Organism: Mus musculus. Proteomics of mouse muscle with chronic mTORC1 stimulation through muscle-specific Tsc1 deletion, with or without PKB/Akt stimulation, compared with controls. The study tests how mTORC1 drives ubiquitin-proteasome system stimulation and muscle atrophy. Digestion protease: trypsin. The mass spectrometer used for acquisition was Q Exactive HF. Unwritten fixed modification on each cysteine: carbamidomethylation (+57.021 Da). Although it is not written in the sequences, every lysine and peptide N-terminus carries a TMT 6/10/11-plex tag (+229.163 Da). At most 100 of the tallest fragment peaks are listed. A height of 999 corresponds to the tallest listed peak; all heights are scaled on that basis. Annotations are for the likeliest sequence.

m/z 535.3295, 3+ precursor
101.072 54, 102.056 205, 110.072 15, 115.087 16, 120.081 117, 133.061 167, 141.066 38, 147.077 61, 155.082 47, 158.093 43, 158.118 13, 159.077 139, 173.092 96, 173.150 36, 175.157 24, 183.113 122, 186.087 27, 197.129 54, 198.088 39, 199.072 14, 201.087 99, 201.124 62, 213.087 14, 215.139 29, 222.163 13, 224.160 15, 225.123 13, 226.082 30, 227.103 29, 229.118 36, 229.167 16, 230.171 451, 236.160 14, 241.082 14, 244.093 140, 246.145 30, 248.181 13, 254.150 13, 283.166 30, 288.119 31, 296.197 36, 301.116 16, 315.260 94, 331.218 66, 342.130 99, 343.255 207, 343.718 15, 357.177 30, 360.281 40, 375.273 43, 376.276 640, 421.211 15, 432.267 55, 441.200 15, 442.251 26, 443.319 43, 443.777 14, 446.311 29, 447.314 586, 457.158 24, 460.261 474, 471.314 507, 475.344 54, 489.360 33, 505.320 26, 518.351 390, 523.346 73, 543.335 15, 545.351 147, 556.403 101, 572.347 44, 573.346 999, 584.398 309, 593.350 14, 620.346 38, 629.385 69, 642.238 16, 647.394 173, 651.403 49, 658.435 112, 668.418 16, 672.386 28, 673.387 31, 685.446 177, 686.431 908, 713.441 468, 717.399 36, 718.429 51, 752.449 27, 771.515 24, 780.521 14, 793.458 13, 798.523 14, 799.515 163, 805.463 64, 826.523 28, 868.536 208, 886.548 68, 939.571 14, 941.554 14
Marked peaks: 376.28 (y1) | 447.31 (y2) | 224.16 (y2++) | 518.35 (y3) | 647.39 (y4) | 718.43 (y5) | 805.46 (y6) | 331.22 (b1) | 460.26 (b2) | 573.35 (b3) | 686.43 (b4) | 799.52 (b5) | 886.55 (b6) | 629.39 (y4-H2O) | 442.25 (b2-H2O) | 668.42 (b4-H2O) | 868.54 (b6-H2O) | 939.57 (b7-H2O) | 432.27 (a2) | 545.35 (a3) | 658.44 (a4) | 771.52 (a5) | 141.07 (SA-H2O internal) | 159.08 (SA internal) | 173.09 (AE-CO internal) | 183.11 (LS-H2O internal) | 201.09 (AE internal) | 201.12 (LS internal) | 288.12 (SAE internal) | 102.06 (E immonium) | 230.17 (whole tag)
Match: TELLLSAEAAK (high)
Modifications: only the fixed ones
Molecular formula: C66[13C]8H128N14[15N]2O22
Calculated monoisotopic mass: 1602.9598 Da
Precursor error: +4.3 ppm
Matched intensity: 62%
Protein's organism: Mus musculus
Measured neutral mass: 1602.967 Da